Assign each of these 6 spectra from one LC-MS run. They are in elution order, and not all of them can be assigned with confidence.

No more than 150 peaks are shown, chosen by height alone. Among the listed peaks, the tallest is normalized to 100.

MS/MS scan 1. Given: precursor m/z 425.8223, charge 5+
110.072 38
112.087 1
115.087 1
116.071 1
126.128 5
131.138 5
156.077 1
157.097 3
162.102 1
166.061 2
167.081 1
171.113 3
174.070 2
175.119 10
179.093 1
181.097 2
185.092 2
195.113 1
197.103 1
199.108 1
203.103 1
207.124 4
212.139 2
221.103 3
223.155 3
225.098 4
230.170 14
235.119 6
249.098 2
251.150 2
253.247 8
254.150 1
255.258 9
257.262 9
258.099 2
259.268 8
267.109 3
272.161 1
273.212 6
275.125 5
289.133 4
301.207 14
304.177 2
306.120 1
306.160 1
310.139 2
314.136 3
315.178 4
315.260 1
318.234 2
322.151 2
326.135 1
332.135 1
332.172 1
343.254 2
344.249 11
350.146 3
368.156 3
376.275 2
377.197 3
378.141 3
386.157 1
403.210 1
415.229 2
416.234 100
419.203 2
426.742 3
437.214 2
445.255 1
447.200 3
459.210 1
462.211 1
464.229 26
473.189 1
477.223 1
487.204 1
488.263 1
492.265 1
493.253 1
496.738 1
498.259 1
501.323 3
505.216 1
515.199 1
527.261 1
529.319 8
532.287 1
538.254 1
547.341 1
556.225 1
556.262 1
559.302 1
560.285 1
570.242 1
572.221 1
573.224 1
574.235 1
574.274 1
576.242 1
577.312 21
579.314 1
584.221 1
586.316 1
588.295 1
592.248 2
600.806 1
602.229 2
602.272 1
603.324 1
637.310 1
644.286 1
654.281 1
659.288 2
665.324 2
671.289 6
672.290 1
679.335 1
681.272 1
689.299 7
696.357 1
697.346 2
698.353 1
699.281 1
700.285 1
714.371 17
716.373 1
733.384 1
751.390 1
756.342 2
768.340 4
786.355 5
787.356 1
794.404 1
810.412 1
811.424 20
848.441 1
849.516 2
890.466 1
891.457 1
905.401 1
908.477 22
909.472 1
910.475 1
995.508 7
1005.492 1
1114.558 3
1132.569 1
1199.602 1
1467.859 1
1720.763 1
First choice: [TMT6plex]-ADLPTEHHSPPHISAMR (99%)
Backbone bonds with an ion: 13 of 16 | Protein match: Low-temperature-induced 65 kDa protein (KIW84_012911, A0A9D5BIT4) | Precursor neutral mass: 2124.075 Da | Residues the ladder does not order: P4-H7
Peak labels:
b2	416.234
H immonium	110.072
y4	464.229
y8	908.477
y5	577.312
y7	811.424
y6	714.371
whole tag	230.170
b1	301.207
y1	175.119
b3	529.319
PTEHHS internal	689.299
y9	995.508
a1	273.212
PH internal	235.119
reporter ion	126.128
HH internal	275.125
reporter ion	131.138
y2-NH3	289.133
HS internal	225.098
PH-CO internal	207.124
y3	377.197
PT-CO internal	171.113
SP-CO internal	157.097
a3	501.323
TEH internal	368.156
EH internal	267.109
HI-CO internal	223.155
y4-NH3	447.200
TEH-H2O internal	350.146
y10-H2O	1114.558
EH-H2O internal	249.098
HI internal	251.150
SP internal	185.092
PT-H2O internal	181.097
HSP internal	322.151
HSPP internal	419.203
y6-NH3	697.346
y2	306.160
y10	1132.569
PPH internal	332.172
PP internal	195.113
y8-NH3	891.457
ISA-H2O internal	254.150
PT internal	199.108
HHSP internal	459.210
R-NH3 immonium	112.087
HS-CO internal	197.103
PPHI internal	445.255
ISA internal	272.161
SP-H2O internal	167.081
y7-NH3	794.404
y5-H2O	559.302
b9-H2O	1199.602
PPHIS internal	532.287
y6-NH3 M+1	698.353
b7-H2O^2+	488.263
TEHH internal	505.216
y9^2+	498.259
PPHISA internal	603.324
y5-NH3	560.285
y6-H2O	696.357
y8-H2O	890.466
PHISAM internal	637.310
PTEHH internal	602.272
y8 M+1	909.472
y8 M+2	910.475

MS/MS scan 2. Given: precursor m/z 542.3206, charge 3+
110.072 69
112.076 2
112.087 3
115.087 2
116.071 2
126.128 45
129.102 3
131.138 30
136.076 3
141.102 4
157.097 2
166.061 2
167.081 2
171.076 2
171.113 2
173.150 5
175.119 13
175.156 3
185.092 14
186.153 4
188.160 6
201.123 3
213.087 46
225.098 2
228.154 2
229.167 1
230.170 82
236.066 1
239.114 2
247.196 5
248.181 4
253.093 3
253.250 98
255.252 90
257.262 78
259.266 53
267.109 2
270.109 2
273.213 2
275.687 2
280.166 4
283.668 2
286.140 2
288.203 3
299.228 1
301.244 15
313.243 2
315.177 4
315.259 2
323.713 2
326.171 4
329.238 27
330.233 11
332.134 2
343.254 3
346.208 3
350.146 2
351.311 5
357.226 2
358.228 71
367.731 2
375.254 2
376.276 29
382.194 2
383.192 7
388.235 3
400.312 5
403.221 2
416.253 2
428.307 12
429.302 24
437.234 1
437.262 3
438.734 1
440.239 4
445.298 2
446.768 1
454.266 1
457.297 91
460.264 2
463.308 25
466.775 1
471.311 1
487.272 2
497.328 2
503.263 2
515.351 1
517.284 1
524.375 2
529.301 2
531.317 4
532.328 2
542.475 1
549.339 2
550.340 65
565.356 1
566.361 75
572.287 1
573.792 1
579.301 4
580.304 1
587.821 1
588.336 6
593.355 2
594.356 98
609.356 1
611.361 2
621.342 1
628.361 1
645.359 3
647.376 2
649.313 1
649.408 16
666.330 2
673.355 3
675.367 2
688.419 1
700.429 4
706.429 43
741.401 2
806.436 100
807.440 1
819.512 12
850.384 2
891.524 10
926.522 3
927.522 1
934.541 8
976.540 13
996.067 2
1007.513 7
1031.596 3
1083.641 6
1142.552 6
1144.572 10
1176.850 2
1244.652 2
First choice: [TMT6plex]-QVHPDIGVSSK[TMT6plex] (99%)
Backbone bonds with an ion: 10 of 10 | Precursor neutral mass: 1623.940 Da | Residues the ladder does not order: none
Peak labels:
b5	806.436
b3	594.356
b2	457.297
whole tag	230.170
a3	566.361
b1	358.228
H immonium	110.072
y3	550.340
PD internal	213.087
reporter ion	126.128
y5	706.429
reporter ion	131.138
y1	376.276
y2	463.308
a2	429.302
y4	649.408
PD-CO internal	185.092
b7	976.540
y6	819.512
a1	330.233
y7	934.541
PDIG internal	383.192
PDI internal	326.171
GV-CO internal	129.102
b4^2+	346.208
y8	1031.596
HPD internal	350.146
DIG internal	286.140
b6^2+	460.264
b8-H2O^2+	529.301
y3-H2O	532.328
IG internal	171.113
y2-H2O	445.298
GV internal	157.097
y5-H2O	688.419
b5 M+1	807.440

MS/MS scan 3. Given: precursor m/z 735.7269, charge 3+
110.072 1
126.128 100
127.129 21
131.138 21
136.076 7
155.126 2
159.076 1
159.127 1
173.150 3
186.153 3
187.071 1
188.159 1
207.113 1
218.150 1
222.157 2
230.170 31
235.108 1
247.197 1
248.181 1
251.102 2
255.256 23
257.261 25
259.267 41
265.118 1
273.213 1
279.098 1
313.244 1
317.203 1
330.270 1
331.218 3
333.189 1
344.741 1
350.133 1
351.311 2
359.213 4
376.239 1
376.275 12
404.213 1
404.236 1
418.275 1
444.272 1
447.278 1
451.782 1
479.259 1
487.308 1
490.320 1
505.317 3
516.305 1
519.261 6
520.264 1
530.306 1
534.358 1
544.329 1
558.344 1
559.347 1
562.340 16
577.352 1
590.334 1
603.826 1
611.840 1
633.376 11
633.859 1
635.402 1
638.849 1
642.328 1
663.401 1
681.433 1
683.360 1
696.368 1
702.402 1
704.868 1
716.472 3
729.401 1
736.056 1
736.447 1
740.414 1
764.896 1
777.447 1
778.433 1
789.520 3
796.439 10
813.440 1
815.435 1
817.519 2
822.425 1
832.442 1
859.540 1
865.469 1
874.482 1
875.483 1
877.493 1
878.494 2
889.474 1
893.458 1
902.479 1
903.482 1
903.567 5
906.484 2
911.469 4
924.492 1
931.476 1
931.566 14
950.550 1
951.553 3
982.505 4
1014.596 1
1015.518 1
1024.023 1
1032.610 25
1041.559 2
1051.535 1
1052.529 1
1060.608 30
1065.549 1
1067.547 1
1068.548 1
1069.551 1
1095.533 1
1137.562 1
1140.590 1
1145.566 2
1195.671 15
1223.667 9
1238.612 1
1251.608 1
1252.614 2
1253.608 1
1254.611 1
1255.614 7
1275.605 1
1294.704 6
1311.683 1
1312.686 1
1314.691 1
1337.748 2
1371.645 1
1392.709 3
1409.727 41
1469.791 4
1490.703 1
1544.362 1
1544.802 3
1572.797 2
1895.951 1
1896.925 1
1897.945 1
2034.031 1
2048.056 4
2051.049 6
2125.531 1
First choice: [TMT6plex]-EK[TMT6plex]TNEYADYAGEK[TMT6plex] (99%)
Backbone bonds with an ion: 12 of 12 | Protein match: Late embryogenesis abundant protein ECP63-like domain-containing protein (KIW84_062107, A0A9D5A5D8) | Precursor neutral mass: 2204.159 Da | Residues the ladder does not order: none
Peak labels:
reporter ion	126.128
b8	1409.727
whole tag	230.170
b5	1060.608
a5	1032.610
reporter ion	127.129
reporter ion	131.138
y3	562.340
a6	1195.671
b4	931.566
y1	376.275
y4	633.376
y5	796.439
b6	1223.667
Y immonium	136.076
b7	1294.704
a4	903.567
b1	359.213
y7	982.505
y6	911.469
b2	716.472
y2	505.317
b8-NH3	1392.709
a1	331.218
a3	789.520
a9	1544.802
y8	1145.566
b9	1572.797
DY-CO internal	251.102
b3	817.519
YAD internal	350.133
y2-H2O	487.308
K[TMT6plex]TNE internal	702.402
b8-H2O^2+	696.368
YA-CO internal	207.113
y5-H2O	778.433
DY internal	279.098
AD internal	187.071
YA internal	235.108
b10^2+	822.425
b7-H2O^2+	638.849
y3-H2O	544.329
y6-H2O	893.458
b6-NH3^2+	603.826
AD-CO internal	159.076

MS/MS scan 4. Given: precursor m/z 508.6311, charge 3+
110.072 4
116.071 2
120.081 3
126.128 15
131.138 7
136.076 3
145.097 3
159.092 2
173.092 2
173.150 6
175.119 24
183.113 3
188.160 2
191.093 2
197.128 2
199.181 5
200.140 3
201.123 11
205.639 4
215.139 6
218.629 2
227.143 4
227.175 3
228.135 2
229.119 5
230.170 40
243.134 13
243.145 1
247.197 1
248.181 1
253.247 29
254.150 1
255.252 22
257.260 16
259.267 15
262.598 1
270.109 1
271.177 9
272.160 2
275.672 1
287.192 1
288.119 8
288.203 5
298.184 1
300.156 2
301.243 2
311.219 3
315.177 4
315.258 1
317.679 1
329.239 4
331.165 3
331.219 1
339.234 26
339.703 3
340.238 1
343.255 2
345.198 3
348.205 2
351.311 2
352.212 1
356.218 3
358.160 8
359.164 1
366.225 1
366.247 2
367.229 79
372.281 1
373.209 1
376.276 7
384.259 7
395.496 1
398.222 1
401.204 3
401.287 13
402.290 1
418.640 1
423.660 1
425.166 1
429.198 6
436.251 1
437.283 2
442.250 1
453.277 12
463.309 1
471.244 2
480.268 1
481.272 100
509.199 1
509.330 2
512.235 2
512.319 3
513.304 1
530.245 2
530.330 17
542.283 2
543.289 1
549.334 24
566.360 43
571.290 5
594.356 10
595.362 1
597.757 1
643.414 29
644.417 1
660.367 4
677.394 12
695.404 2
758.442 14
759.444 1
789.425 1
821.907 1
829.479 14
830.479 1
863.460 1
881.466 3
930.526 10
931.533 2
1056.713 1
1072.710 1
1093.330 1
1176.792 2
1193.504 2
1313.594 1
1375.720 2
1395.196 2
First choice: [TMT6plex]-HNITADIELIR (99%)
Backbone bonds with an ion: 10 of 10 | Protein match: Cinnamoyl-Coa reductase (KIW84_071326, A0A9D4VK91) | Precursor neutral mass: 1522.871 Da | Residues the ladder does not order: none
Peak labels:
b2	481.272
b1	367.229
a3	566.360
whole tag	230.170
y5	643.414
a1	339.234
y1	175.119
y4	530.330
reporter ion	126.128
y6	758.442
y7	829.479
y3	401.287
IE internal	243.134
a2	453.277
b4-H2O	677.394
DI-CO internal	201.123
b3	594.356
y8	930.526
y2-NH3	271.177
TAD internal	288.119
DIE internal	358.160
y3-NH3	384.259
reporter ion	131.138
IT internal	215.139
ADIE internal	429.198
y2	288.203
DI internal	229.119
LI-CO internal	199.181
H immonium	110.072
y4-H2O	512.319
b6	881.466
IEL internal	356.218
TA-CO internal	145.097
ITAD internal	401.204
NI-CO internal	200.140
LI internal	227.175
TA internal	173.092
b4^2+	348.205
ADI internal	300.156
y8 M+1	931.533
NI internal	228.135
IT-H2O internal	197.128
b4	695.404
DIEL internal	471.244
y5 M+1	644.417
b6-H2O	863.460
y4-NH3	513.304
y7 M+1	830.479
TAD-H2O internal	270.109
b3 M+1	595.362
DIE internal M+1	359.164
a1 M+1	340.238
y3 M+1	402.290
y6 M+1	759.444

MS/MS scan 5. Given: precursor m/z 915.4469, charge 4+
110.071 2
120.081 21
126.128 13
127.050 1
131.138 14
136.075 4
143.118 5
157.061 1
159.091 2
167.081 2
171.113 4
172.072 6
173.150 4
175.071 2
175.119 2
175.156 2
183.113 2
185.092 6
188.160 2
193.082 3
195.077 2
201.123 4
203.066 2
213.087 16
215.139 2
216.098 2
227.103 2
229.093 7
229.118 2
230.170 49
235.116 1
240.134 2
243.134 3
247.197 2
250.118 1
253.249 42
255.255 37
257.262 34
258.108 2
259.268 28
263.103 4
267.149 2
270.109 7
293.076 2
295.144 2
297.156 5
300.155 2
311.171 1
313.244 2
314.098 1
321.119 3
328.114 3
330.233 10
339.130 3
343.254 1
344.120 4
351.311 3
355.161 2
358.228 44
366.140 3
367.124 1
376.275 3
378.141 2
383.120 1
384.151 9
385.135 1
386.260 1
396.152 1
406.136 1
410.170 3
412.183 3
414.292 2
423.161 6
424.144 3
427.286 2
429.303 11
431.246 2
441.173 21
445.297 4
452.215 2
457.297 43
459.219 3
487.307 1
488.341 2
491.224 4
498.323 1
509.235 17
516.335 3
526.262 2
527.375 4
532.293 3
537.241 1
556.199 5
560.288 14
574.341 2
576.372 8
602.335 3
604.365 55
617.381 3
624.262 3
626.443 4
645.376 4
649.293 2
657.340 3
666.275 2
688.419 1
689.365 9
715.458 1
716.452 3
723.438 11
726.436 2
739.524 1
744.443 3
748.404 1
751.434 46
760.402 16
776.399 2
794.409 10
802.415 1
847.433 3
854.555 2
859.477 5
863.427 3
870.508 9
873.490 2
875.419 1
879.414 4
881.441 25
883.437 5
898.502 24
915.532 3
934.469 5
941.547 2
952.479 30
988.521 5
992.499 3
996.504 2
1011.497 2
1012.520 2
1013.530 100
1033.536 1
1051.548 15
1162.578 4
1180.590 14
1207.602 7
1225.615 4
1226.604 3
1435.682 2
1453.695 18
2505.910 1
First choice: [TMT6plex]-SNEPPEQLYATQLSQLQEM[Oxidation]GFFDTQENIR (60%)
Precursor neutral mass: 3657.758 Da
Peak labels:
whole tag	230.170
F immonium	120.081
y6	760.402
b3	560.288
reporter ion	131.138
reporter ion	126.128
b6	883.437
Y immonium	136.075
b4	657.340
a3	532.293
b7	1011.497
y1	175.119
b2	431.246
y7	875.419

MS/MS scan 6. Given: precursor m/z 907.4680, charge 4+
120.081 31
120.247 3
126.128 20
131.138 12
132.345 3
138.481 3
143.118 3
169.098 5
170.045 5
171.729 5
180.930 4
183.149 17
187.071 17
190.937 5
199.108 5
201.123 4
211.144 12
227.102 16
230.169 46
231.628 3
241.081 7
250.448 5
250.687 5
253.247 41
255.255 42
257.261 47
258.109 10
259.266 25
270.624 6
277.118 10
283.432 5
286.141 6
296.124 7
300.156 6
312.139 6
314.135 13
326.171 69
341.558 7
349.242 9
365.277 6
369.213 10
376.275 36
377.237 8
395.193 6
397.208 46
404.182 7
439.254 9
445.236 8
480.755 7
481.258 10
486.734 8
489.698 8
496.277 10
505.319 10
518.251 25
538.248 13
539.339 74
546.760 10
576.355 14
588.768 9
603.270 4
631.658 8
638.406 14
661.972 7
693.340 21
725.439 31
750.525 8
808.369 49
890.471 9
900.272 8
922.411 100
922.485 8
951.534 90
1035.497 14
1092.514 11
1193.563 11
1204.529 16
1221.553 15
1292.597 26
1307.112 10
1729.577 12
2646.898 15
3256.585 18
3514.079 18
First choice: [TMT6plex]-FSNDDNLGEAIIPLDAVFEEGSLPESVYK[TMT6plex] (90%)
Backbone bonds with an ion: 13 of 28 | Protein match: C2 domain-containing protein (KIW84_045160, A0A9D4XN44) | Precursor neutral mass: 3625.843 Da | Residues the ladder does not order: S2-D4, I11-L23, P24-E25
Peak labels:
b6	922.411
y6	951.534
y2	539.339
PLD internal	326.171
b5	808.369
PLDA internal	397.208
whole tag	230.169
y1	376.275
y4	725.439
F immonium	120.081
b10	1292.597
b4	693.340
reporter ion	126.128
b9-NH3	1204.529
b9	1221.553
y3	638.406
b7	1035.497
PES internal	314.135
reporter ion	131.138
a9	1193.563
b8	1092.514
GEA internal	258.109
PLDAV internal	496.277
a1	349.242
IPLD internal	439.254
b1	377.237
PES-H2O internal	296.124
LGE internal	300.156
DAV internal	286.141

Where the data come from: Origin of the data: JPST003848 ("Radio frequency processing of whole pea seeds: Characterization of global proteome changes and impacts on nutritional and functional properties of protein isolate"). In terms of species, the sample is from Lathyrus oleraceus subsp. oleraceus. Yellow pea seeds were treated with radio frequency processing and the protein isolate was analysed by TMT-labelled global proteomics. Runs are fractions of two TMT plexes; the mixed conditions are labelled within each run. Protein isolate from pea seeds, TMT labelling, fractionation into 8 fractions per plex, LC-MS/MS on Q Exactive. Digestion enzyme: trypsin. The instrument was Q Exactive.